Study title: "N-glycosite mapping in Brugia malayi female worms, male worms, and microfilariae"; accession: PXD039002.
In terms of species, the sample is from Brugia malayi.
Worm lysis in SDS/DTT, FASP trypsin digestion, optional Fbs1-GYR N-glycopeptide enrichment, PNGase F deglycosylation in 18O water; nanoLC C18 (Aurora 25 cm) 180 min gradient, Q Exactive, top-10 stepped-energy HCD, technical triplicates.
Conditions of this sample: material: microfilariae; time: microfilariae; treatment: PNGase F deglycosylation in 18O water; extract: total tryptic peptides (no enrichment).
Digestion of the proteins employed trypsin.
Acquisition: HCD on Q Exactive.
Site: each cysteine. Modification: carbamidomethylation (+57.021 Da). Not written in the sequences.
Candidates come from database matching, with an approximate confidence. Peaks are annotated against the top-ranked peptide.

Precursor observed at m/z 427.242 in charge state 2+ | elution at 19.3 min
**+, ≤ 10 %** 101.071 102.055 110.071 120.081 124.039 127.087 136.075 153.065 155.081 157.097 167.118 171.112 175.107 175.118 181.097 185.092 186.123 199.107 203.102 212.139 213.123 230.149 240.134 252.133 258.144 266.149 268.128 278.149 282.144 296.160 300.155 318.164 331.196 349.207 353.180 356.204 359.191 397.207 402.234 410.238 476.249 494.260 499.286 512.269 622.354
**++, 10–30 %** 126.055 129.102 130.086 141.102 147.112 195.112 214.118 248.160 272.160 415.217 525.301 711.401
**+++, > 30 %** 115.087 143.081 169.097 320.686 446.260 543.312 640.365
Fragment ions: 115.087 [a2+], 129.102 [y1-H2O+], 130.086 [y1-NH3+], 141.102 [internal AP-CO], 143.081 [b2+], 147.112 [y1+], 167.118 [internal PP-CO], 169.097 [internal AP], 171.112 [internal PT-CO], 175.107 [internal TT-CO], 181.097 [internal PT-H2O], 185.092 [internal TT-H2O], 186.123 [a3+], 195.112 [internal PP], 199.107 [internal PT], 203.102 [internal TT], 214.118 [b3+], 230.149 [y2-H2O+], 240.134 [internal AAP], 248.160 [y2+], 266.149 [internal APP], 272.160 [y5++], 278.149 [internal PPT-H2O], 282.144 [internal PTT-H2O], 296.160 [internal PPT], 300.155 [internal PTT], 320.686 [y6++], 331.196 [y3-H2O+], 349.207 [y3+], 356.204 [y7++], 397.207 [internal PPTT], 446.260 [y4+], 494.260 [internal PPPTT], 525.301 [y5-H2O+], 543.312 [y5+], 622.354 [y6-H2O+], 640.365 [y6+], 711.401 [y7+]
Leading candidate: AAAPPPTTK [99%]
Monoisotopic mass: 852.4705 Da; Bond coverage: 7 of 8; Precursor neutral mass: 852.469 Da; Order not fixed by the main ion series: none